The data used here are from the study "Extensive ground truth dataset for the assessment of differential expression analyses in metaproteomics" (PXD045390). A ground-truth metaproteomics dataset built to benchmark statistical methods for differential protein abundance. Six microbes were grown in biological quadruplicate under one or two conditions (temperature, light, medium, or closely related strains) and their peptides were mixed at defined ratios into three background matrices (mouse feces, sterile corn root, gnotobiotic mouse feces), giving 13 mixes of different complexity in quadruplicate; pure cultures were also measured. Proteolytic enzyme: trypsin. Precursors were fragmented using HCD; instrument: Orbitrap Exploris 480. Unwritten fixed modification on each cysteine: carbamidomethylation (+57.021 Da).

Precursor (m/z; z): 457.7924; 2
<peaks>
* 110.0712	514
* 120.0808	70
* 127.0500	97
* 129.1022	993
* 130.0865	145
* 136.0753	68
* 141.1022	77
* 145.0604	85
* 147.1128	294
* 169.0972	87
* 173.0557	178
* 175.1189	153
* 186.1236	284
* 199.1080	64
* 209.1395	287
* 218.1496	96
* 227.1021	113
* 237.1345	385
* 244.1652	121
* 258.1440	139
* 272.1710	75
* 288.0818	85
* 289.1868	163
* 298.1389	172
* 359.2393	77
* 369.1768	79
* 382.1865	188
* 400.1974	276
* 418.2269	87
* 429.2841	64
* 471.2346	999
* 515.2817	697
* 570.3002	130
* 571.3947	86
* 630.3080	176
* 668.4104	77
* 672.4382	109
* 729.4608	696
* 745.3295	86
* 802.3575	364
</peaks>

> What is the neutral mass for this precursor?
913.570 Da; that is (m/z − 1.00728) times 2.

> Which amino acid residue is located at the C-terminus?
Arginine [R].

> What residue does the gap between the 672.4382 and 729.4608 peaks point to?
Subtraction gives 57.0226, which matches the residue mass of glycine (G) (57.0215).

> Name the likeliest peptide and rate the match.
GKGTLVALR, probability 99%

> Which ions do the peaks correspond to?
| m/z | ion |
|---|---|
| 169.10 | b2-NH3+ |
| 175.12 | y1+ |
| 186.12 | b2+ |
| 359.24 | y3+ |
| 429.28 | y8++ |
| 571.39 | y5+ |
| 672.44 | y6+ |
| 729.46 | y7+ |
Likely co-fragmented peptide: HVYAVGDDPEAAK (3+), giving y1+ 147.11, y2+ 218.15, b2+ 237.13, y3+ 289.19, b3+ 400.20, y4+ 418.23, b4+ 471.23, y5+ 515.28, b5+ 570.30, y6+ 630.31, y8+ 802.36